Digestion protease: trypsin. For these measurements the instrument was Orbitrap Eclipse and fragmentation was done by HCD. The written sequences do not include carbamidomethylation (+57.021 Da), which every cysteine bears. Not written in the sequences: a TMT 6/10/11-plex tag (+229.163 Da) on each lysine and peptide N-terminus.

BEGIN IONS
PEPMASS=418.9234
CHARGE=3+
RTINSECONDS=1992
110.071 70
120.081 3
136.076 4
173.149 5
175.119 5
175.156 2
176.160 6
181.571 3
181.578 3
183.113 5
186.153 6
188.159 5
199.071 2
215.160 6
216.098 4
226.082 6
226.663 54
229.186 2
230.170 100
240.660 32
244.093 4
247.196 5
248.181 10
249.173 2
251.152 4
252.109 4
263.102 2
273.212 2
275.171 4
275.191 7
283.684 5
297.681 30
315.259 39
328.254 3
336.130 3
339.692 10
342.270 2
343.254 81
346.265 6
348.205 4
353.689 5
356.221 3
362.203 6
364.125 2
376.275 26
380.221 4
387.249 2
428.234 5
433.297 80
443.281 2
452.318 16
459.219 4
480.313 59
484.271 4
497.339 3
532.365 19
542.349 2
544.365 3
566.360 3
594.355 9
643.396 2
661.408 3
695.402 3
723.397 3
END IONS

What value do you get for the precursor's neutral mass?
Subtract 1.00728 from the m/z and multiply the result by 3: 1253.748 Da.

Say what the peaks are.
Imm-H (110.071); internal NE-CO (216.098); internal NE-H2O (226.082); whole tag (230.170); b2++ (240.660); internal NE (244.093); internal HN (252.109); b3++ (297.681); a1+ (315.259); b1+ (343.254); b4-NH3++ (353.689); b4++ (362.203); y1+ (376.275); y2+ (433.297); a2+ (452.318); b2+ (480.313); y3+ (532.365); a3+ (566.360); b3+ (594.355); y4-H2O+ (643.396); y4+ (661.408); a4+ (695.402); b4+ (723.397)

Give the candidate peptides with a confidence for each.
LHNEVGK
Probability correct: 0.99

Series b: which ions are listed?
b1, b2, b3 and b4.

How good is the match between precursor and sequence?
The m/z should be 418.9239 in theory, so the error is -1.1 ppm.

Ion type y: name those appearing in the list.
y1, y2, y3 and y4.